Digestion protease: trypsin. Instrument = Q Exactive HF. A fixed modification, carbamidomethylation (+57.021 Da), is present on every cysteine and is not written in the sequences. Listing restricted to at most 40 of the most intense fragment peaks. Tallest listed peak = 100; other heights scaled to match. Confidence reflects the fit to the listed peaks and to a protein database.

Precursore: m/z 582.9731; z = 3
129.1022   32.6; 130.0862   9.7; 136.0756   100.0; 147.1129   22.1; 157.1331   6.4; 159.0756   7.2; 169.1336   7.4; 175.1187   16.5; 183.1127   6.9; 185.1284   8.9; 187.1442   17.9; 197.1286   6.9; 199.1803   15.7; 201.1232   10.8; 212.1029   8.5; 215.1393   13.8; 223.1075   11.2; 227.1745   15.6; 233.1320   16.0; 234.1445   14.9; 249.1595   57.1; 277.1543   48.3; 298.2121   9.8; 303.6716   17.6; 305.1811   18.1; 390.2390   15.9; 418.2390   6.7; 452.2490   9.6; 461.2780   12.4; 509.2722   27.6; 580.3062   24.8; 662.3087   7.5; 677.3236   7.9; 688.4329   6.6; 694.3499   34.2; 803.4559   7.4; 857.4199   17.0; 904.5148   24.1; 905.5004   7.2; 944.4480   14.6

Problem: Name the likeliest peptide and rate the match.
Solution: {"IYILAAGTSYNAGFASK": "99%"}

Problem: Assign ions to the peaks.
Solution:
Y immonium 136.0756
a2 249.1595
b2 277.1543
y7 694.3499
y1-H2O 129.1022
y5 509.2722
y6 580.3062
y1 147.1129
y3 305.1811
y8 857.4199
b3 390.2390
int(IL-CO) 199.1803
int(IL) 227.1745
y2 234.1445
y9 944.4480
int(YILA) 461.2780
int(ILA) 298.2121
y1-NH3 130.0862
y4 452.2490
int(LA) 185.1284
y7-NH3 677.3236
b8 803.4559
int(GT) 159.0756
int(LA-CO) 157.1331